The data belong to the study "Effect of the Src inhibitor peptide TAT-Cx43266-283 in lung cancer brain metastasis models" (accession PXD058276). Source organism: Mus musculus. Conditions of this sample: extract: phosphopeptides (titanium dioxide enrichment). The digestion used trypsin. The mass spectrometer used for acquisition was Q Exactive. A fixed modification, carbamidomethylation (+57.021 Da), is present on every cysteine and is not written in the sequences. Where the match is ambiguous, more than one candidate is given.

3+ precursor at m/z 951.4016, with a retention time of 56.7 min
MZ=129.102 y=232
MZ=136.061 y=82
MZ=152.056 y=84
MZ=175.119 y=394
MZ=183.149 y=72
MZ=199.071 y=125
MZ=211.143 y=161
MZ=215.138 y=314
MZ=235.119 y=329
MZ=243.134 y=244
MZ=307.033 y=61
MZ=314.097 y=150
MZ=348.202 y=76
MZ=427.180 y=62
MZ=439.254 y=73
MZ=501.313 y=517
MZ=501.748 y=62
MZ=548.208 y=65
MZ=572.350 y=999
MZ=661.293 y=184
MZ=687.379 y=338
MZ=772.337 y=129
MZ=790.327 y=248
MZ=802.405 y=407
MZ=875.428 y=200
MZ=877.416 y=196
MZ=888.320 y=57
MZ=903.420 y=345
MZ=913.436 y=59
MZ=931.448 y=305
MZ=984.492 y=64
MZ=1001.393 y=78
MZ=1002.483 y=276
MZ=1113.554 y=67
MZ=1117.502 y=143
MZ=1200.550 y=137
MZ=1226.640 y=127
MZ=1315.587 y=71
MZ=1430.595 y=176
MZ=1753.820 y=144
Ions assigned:
mz,ion
175.119,y1
183.149,int IP-28
211.143,int IP
215.138,a2
235.119,int PH
243.134,b2
348.202,int PHI
427.180,b4-98
439.254,int PLID
501.313,y4
501.748,y9^2
572.350,y5
687.379,y6
772.337,y14-98^2
790.327,b7-98
802.405,y7
877.416,y16-98^2
888.320,b7
903.420,b8-98
913.436,y8-18
931.448,y8
1001.393,b8
1002.483,y9
1113.554,b10-98
1117.502,y10
1200.550,y11-98
1226.640,b11-98
1315.587,y12-98
1430.595,y13-98
1753.820,y16-98
Proposed sequence: IEDS(+79.97)EPHIPLIDDT(+79.97)DAEDDAPTKR - 99%
Chemical formula: C113H180N30O52P2
Calculated mass: 2851.1838 Da
Precursor error: -0.3 ppm
Matched intensity: 84%
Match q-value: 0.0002
Neutral mass: 2851.183 Da
Order not fixed by the main ion series: I1-E2, D3-H7, P9-T14, P21-K23